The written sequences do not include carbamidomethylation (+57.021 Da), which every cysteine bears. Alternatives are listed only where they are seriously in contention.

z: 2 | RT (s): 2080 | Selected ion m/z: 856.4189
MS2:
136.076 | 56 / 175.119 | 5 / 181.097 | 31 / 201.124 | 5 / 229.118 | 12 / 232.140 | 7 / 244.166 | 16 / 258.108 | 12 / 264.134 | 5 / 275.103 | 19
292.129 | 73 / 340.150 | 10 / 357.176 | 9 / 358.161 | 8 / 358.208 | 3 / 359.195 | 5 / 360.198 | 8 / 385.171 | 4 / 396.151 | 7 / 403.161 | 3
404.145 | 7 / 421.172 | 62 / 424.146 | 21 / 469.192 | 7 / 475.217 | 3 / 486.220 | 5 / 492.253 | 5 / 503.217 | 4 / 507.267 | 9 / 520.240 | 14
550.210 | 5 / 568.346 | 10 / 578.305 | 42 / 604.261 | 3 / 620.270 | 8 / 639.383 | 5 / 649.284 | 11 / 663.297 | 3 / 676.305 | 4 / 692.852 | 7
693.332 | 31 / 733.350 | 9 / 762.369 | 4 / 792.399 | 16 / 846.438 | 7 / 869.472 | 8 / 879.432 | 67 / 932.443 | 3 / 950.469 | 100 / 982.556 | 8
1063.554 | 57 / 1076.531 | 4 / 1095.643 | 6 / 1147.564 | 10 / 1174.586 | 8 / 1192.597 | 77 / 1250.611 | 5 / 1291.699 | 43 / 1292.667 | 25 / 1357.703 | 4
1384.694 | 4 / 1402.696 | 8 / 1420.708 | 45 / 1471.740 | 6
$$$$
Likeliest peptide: YQEVEIASVDAFQGR
ID confidence: 99%
Alternative assignments: none found
Modified residues: none; Calculated monoisotopic mass: 1710.8213 Da; Mass error: +1.1 ppm; Bond coverage: 13 of 14; Protein: Regulator of nonsense transcripts 1 (UPF1, Q92900); Protein positions: 829-843; Taxon: Homo sapiens; Neutral mass: 1710.823 Da
Peak assignments:
mz,ion
950.469,y9
1192.597,y11
292.129,b2
879.432,y8
421.172,b3
1063.554,y10
136.076,imm. Y
1420.708,y13
578.305,y5
693.332,y6
275.103,b2-NH3
792.399,y7
520.240,b4
229.118,int. EV
258.108,int. QE
649.284,b5
340.150,int. EVE-H2O
357.176,int. QEV
507.267,y4
1174.586,y11-H2O
358.161,int. EVE
360.198,y3
1402.696,y13-H2O
404.145,b3-NH3
232.140,y2
201.124,int. EV-CO
264.134,a2
486.220,int. QEVE
175.119,y1
503.217,b4-NH3
676.305,y6-NH3
762.369,b6
403.161,b3-H2O

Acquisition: The material is from Homo sapiens. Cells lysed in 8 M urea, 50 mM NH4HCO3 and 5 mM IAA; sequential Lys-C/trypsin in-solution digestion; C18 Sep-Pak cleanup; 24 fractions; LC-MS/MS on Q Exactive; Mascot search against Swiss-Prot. Dissociation method: HCD.